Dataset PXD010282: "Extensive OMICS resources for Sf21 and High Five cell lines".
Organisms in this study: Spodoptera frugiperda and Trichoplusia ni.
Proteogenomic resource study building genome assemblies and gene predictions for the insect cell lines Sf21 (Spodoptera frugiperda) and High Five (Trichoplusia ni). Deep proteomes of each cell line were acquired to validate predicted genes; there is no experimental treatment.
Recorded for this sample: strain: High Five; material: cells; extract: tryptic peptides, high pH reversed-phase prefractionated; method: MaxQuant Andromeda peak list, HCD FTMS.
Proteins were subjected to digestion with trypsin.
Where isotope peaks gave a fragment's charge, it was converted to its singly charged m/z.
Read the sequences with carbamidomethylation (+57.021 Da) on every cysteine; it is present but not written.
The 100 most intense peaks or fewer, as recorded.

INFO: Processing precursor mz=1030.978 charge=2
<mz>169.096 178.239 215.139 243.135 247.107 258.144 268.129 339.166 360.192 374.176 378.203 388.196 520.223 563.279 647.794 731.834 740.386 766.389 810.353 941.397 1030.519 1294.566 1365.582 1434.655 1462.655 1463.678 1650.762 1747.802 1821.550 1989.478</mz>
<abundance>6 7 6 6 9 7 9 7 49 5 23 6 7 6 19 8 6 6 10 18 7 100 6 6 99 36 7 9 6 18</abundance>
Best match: IEAPSTPAPQQMFNDMQR [90%]
Mods: none; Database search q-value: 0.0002; Protein: Histone-lysine N-methyltransferase 2C-like (LOC113500809, A0A7E5W9Z4); Protein positions: 1868-1885; Taxon: Trichoplusia ni; Measured neutral mass: 2059.941 Da
Marked peaks: AP internal (169.096), a2 (215.139), b2 (243.135), y10^2 (647.794), y12^2 (731.834), y6 (810.353), y7 (941.397), y10 (1294.566), y11 (1365.582), y12 (1462.655), y14 (1650.762), y15 (1747.802)